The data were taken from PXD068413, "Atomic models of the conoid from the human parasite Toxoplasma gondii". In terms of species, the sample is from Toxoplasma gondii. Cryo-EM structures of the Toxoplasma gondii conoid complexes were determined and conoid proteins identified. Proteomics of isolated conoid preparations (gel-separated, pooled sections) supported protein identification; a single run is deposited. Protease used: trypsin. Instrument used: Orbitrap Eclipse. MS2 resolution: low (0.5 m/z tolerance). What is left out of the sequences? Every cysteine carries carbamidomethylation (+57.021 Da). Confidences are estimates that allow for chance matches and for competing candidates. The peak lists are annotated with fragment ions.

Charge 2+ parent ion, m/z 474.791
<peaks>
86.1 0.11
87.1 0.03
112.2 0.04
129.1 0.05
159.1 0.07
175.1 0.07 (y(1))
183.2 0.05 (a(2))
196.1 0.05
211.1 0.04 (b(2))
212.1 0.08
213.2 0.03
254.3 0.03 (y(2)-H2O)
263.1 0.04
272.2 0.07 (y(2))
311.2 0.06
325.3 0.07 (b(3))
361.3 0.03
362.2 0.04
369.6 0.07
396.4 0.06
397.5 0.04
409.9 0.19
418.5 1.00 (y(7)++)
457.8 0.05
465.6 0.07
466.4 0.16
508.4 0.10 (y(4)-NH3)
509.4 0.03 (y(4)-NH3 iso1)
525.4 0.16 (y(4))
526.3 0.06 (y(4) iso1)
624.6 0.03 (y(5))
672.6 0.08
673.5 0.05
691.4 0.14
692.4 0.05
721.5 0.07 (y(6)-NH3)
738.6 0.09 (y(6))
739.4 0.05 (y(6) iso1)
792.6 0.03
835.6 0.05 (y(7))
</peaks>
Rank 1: LPNVPRPR
Confidence: 0.99
Modifications: none | Chemical formula: C42H73N15O10 | Monoisotopic mass: 947.5665 Da | Share of listed intensity explained: 55% | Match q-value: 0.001 | From protein: Ribosomal protein (RPL10A, A0A125YJN7) | Protein positions: 54-61 | Species: Toxoplasma gondii | Precursor neutral mass: 947.567 Da